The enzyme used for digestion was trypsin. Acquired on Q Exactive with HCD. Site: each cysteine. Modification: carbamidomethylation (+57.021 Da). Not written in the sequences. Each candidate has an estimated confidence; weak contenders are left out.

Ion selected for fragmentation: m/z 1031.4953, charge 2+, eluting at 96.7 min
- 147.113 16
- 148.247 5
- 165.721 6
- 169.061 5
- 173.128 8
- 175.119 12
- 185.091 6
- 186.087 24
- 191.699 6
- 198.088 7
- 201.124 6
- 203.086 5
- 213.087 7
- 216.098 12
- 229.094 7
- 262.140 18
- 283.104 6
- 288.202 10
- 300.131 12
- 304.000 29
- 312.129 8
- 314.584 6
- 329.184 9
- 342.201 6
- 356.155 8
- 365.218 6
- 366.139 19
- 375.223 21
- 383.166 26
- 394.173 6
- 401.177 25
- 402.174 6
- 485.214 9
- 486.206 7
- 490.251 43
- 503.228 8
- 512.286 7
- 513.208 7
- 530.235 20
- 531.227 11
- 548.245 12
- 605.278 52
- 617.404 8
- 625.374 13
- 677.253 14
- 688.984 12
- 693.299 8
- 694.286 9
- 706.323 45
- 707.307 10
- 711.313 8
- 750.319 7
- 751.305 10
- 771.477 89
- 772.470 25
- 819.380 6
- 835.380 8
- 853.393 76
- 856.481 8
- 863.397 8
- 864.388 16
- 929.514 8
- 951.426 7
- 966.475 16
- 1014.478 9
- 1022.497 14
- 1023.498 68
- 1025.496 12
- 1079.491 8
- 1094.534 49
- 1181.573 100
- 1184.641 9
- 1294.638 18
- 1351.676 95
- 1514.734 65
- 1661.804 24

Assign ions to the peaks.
[(147.113, "y_1"), (262.140, "y_2"), (375.223, "y_3"), (490.251, "y_4"), (605.278, "y_5"), (706.323, "y_6"), (853.393, "y_7"), (966.475, "y_8"), (1023.498, "y_9"), (1094.534, "y_10"), (1181.573, "y_11"), (1294.638, "y_12"), (1351.676, "y_13"), (1514.734, "y_14"), (1661.804, "y_15"), (186.087, "b_2"), (300.131, "b_3"), (401.177, "b_4"), (548.245, "b_5"), (711.313, "b_6"), (835.380, "y_7-H2O"), (169.061, "b_2-NH3"), (283.104, "b_3-NH3"), (383.166, "b_4-H2O"), (530.235, "b_5-H2O"), (693.299, "b_6-H2O"), (694.286, "b_6-NH3"), (750.319, "b_7-H2O"), (751.305, "b_7-NH3"), (863.397, "b_8-H2O"), (864.388, "b_8-NH3"), (951.426, "b_9-NH3"), (1022.497, "precursor-H2O++"), (173.128, "int. LS-CO"), (198.088, "int. NT-H2O"), (201.124, "int. LS"), (216.098, "int. NT"), (229.094, "int. NN"), (329.184, "int. GLSA")]

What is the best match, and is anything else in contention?
1. ANNTFYGLSAGIFTN(deam)DIDK: very high